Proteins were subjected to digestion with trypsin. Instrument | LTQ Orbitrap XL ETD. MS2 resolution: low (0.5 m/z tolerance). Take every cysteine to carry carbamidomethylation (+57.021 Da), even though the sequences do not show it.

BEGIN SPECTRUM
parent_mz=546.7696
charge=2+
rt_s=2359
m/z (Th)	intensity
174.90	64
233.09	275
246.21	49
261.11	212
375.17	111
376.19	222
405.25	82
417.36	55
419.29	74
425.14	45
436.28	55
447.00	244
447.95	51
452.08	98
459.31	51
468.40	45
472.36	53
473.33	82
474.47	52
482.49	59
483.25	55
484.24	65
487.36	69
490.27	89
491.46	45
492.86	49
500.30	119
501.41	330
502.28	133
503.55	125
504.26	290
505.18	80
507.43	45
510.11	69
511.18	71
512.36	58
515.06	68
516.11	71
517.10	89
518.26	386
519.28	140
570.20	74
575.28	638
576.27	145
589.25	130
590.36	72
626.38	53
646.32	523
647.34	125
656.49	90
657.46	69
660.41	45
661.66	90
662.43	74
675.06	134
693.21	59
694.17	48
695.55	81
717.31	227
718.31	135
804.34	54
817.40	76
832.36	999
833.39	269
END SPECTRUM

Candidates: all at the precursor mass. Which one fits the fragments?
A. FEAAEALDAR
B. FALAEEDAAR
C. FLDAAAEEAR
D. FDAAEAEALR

The answer is C. For the b and y ions, the match counts are 5 for A, 4 for B, 14 for C and 3 for D.

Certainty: high
Peak annotations: a2 at 233.09, y2 at 246.21, b2 at 261.11, y3 at 375.17, b3 at 376.19, a4 at 419.29, y9^2 at 473.33, a5 at 490.27, b5-H2O at 500.30, y4 at 504.26, y4 iso1 at 505.18, b5 at 518.26, b5 iso1 at 519.28, y5 at 575.28, y5 iso1 at 576.27, b6 at 589.25, y6 at 646.32, y6 iso1 at 647.34, y7 at 717.31, y8 at 832.36, y8 iso1 at 833.39